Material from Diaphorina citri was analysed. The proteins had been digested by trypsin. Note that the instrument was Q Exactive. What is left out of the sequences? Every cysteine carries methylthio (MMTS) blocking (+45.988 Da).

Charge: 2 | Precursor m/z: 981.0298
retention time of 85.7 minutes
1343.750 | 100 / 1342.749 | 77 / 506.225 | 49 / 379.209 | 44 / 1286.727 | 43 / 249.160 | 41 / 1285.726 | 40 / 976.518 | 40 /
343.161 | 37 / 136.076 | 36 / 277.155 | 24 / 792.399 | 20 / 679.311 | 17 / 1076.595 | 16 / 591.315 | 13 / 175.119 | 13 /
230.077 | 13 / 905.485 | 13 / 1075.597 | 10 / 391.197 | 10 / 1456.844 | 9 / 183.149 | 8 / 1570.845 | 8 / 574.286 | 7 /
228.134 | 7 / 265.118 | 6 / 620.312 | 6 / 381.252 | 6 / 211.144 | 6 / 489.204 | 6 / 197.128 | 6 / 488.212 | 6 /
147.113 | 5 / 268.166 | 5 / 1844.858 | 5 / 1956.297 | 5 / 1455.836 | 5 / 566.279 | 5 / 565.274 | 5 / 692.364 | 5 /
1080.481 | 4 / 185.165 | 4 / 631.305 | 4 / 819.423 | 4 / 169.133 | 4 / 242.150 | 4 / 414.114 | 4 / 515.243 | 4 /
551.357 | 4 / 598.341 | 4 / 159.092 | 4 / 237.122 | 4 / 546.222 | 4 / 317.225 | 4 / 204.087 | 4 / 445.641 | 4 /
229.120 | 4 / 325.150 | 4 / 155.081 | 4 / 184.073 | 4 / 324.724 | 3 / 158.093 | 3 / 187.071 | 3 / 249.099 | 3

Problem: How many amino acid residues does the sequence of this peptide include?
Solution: Its length is 18 residues.

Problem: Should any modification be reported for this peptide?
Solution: No modification to report.

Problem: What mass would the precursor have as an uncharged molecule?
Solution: First m/z − 1.00728, then × 2: 1960.045 Da.

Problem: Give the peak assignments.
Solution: y1 +R (175.119), y3 +GF (379.209), y5 +AD (565.274), y6 +N (679.311), y7 +I (792.399), y8 +I (905.485), y9 +A (976.518), y10 +V (1075.597), y12 +PL (1285.726), y13 +G (1342.749), y14 +I (1455.836), y15 +D (1570.845), b2 +YL (277.155), b3 +N (391.197), b4 +D (506.225), y1-NH3 (158.093), b4-H2O (488.212), a2 (249.160), int GP (155.081), int PL-CO (183.149), int AD (187.071), int PL (211.144), int LN (228.134), int DI (229.120), int ND (230.077), int IGP (268.166), int LND (343.161), int IGPL (381.252), Y immonium (136.076), y12 isotope (1286.727), y13 isotope (1343.750)

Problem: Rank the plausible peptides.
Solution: YLNDIGPLVAIINADGFR - 99%

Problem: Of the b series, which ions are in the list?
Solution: b2, b3 and b4.

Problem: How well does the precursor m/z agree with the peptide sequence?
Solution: From the calculated m/z, 981.0282, an error of +1.6 ppm follows.